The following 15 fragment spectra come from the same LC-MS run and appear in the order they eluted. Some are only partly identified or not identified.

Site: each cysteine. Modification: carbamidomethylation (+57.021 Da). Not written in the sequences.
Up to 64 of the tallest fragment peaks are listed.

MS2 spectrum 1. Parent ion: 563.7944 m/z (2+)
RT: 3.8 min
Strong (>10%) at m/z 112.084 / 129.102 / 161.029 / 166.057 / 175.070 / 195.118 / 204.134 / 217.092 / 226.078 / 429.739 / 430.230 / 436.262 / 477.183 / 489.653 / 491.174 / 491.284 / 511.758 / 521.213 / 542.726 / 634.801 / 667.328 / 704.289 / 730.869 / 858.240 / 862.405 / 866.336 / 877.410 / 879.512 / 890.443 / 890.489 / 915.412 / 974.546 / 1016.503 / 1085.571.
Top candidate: no peptide assigned

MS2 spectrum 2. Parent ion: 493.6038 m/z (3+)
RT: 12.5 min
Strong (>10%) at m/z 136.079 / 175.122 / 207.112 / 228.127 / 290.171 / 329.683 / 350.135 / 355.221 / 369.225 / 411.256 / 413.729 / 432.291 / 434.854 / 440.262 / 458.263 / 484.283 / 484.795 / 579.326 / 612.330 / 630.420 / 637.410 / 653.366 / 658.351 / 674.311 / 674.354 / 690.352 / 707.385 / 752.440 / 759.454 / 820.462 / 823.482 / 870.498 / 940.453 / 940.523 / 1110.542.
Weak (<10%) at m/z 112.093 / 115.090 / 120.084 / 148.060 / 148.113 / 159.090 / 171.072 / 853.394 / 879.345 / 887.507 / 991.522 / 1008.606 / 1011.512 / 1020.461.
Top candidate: TGKPIDVDNVAPPR - 0.85 / none of these - 0.15
Calculated monoisotopic mass: 1477.7889 Da; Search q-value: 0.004; Order not fixed by the main ion series: T1-D6, V7-D8, N9-V10
Fragment matches: 440.26 y(4), 369.23 y(3), 612.33 b(6), 175.12 y(1), 653.37 y(6)

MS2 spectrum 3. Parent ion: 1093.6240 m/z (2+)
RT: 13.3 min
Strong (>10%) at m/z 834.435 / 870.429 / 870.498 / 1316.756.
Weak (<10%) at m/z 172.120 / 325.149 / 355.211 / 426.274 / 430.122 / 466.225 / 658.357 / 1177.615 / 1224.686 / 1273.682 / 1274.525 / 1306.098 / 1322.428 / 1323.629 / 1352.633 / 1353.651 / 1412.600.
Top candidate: not identified

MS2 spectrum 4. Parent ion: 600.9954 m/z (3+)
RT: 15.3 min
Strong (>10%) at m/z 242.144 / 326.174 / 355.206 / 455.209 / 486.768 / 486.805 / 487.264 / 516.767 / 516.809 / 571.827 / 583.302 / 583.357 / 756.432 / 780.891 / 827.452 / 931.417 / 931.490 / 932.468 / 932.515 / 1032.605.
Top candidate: not identified

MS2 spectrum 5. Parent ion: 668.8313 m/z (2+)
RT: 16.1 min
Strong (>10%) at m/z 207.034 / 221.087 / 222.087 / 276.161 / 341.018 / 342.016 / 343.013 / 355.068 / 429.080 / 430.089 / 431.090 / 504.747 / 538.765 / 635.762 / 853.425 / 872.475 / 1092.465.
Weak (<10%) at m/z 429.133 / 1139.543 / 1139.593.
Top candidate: unknown

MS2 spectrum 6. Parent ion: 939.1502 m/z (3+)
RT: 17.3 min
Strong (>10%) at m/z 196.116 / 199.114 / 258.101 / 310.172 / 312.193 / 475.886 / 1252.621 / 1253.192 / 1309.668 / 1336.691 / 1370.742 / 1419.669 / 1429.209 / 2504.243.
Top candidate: TPIPENSYIFHAGTAEKDGKVVTAGGR - 0.60 / none of these - 0.40
Fragment matches: 1252.62 y(24)^2, 2504.24 y(24), 312.19 b(3), 1370.74 y(14)-H2O

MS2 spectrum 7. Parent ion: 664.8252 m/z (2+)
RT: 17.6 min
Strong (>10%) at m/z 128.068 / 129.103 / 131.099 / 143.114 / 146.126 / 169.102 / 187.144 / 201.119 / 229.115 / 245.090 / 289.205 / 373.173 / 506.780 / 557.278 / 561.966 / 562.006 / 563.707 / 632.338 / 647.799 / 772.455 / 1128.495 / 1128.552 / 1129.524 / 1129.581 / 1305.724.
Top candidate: none found

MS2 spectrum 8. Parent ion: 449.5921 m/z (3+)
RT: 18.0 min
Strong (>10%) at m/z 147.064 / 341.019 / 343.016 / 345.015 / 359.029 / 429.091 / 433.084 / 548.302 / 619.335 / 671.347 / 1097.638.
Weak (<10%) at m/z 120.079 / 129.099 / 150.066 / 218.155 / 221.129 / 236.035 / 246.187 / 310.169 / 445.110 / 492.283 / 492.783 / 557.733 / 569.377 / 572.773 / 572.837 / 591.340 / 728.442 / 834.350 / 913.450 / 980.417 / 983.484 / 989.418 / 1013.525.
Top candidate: MRIFAPNTVVAK - 0.45 / none of these - 0.55
Fragment matches: 548.30 b(4), 619.34 b(5), 591.34 a(5), 728.44 y(7), 120.08 immonium F, 310.17 b(5)^2, 1013.53 b(9)-NH3

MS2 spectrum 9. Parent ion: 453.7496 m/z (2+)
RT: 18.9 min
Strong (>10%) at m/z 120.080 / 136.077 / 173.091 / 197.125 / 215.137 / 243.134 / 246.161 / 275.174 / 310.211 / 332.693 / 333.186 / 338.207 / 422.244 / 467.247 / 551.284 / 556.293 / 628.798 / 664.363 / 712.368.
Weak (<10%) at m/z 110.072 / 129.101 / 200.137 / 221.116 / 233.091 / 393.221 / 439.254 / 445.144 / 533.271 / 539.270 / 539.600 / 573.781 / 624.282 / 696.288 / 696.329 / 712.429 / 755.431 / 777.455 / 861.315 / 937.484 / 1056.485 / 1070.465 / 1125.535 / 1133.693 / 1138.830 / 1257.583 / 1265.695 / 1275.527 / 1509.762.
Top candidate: ELIEFGAK - 0.95
Calculated monoisotopic mass: 905.4858 Da; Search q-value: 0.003; Order not fixed by the main ion series: G6-K8
Fragment matches: 551.28 y(5), 422.24 y(4), 664.36 y(6), 467.25 b(4)-H2O, 338.21 b(3)-H2O, 243.13 b(2), 275.17 y(3), 332.69 y(6)^2, 120.08 immonium F, 215.14 a(2), 129.10 y(1)-H2O, 533.27 y(5)-H2O, 777.46 y(7)

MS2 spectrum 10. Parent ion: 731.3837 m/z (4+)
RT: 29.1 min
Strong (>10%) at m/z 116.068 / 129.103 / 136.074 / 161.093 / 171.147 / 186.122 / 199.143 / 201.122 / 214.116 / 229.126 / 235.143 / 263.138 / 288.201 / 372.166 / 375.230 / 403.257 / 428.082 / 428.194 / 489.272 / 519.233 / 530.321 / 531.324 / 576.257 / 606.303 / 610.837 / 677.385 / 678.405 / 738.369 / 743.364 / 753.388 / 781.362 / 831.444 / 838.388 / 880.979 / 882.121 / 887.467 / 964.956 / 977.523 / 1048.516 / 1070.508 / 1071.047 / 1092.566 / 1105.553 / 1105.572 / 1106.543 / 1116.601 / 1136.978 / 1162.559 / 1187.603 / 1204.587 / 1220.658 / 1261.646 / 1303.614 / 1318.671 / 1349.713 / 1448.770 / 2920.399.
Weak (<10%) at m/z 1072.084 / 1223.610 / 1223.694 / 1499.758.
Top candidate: unknown

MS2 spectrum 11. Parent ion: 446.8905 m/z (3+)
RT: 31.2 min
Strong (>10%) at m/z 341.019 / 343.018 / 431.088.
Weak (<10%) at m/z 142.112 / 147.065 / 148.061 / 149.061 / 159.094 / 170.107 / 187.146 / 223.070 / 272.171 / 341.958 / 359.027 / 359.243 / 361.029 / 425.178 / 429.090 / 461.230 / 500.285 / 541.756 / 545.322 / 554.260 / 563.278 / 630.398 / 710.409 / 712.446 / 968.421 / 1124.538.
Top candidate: no confident match

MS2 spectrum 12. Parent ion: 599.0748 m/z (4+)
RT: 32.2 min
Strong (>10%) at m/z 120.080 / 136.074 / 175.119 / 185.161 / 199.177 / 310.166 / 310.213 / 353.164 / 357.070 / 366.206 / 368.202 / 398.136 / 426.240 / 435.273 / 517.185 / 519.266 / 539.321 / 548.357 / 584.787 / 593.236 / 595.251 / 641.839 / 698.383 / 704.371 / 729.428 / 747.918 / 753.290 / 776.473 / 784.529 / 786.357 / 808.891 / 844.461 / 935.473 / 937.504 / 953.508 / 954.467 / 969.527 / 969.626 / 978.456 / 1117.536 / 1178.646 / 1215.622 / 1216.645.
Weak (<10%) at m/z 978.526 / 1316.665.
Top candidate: no confident match

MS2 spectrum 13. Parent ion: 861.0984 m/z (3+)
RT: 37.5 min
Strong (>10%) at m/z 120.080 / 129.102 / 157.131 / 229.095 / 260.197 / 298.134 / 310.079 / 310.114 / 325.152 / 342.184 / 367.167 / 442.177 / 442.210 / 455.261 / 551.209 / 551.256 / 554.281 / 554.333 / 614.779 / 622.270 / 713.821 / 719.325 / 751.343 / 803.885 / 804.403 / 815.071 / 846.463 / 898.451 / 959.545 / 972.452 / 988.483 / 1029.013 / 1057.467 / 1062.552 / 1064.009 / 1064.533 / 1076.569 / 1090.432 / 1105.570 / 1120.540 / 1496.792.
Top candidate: NNLLALTDVVWNHTADNSEWLR - 0.60 / none of these - 0.40
Fragment matches: 1064.01 y(18)^2, 1120.54 y(19)^2, 804.40 y(6), 229.10 b(2), 325.15 b(3)-NH3, 455.26 b(4), 614.78 y(10)^2, 972.45 y(8)-H2O

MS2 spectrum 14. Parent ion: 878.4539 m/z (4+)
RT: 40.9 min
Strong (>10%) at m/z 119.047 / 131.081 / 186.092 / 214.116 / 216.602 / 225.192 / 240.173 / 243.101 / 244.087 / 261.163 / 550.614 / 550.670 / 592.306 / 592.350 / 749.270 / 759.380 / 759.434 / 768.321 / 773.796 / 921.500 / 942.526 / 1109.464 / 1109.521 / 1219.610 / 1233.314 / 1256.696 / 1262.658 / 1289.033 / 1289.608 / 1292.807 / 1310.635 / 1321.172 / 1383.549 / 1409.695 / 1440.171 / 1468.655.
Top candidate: none found

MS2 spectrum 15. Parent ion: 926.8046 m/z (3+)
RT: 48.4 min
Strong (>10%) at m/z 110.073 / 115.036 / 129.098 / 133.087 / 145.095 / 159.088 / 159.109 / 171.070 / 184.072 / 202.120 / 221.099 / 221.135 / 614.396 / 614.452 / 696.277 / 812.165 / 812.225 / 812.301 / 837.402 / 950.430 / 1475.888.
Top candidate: unknown

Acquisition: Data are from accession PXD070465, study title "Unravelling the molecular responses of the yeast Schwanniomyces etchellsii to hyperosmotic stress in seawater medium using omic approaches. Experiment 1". Recorded for this sample: organism: Schwanniomyces etchellsii; strain: CECT 11406; material: yeast cells. Cleavage enzyme: trypsin. Data were collected on TripleTOF 6600+.